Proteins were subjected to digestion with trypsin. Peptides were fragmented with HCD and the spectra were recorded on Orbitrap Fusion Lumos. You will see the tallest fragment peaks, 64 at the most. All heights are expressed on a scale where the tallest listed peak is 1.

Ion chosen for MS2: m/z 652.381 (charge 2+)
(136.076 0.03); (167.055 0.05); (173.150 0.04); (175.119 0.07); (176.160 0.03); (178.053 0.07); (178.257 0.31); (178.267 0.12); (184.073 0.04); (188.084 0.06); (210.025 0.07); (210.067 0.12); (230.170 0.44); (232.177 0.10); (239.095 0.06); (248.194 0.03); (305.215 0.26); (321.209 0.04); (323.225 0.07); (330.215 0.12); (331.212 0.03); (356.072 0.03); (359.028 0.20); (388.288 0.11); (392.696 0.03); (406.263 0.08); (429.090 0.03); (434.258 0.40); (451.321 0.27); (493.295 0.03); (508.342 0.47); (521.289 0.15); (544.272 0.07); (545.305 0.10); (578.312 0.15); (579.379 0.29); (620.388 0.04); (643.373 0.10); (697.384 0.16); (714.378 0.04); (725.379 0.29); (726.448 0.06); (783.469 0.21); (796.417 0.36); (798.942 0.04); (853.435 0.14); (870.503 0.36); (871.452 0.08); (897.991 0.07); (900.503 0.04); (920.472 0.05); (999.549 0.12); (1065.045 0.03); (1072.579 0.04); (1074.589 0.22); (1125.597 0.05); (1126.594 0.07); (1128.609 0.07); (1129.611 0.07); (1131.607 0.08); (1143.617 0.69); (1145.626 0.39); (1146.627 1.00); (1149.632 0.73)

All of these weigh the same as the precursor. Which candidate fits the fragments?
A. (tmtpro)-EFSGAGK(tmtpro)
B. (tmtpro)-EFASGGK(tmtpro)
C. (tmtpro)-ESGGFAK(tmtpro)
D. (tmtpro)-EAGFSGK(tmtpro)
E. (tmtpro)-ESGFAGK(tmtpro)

The answer is (tmtpro)-ESGFAGK(tmtpro), option E. Matching the b and y ions to the spectrum gives 8 for A, 6 for B, 8 for C, 6 for D and 12 for E.

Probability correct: 99%
Interpreted peaks: tag ion 305.215, a1 406.263, b1 434.258, y1 451.321, a2 493.295, y2 508.342, b2 521.289, b3 578.312, y3 579.379, p-18^2+ 643.373, a4 697.384, b4 725.379, y4 726.448, y5 783.469, b5 796.417, b6 853.435, y6 870.503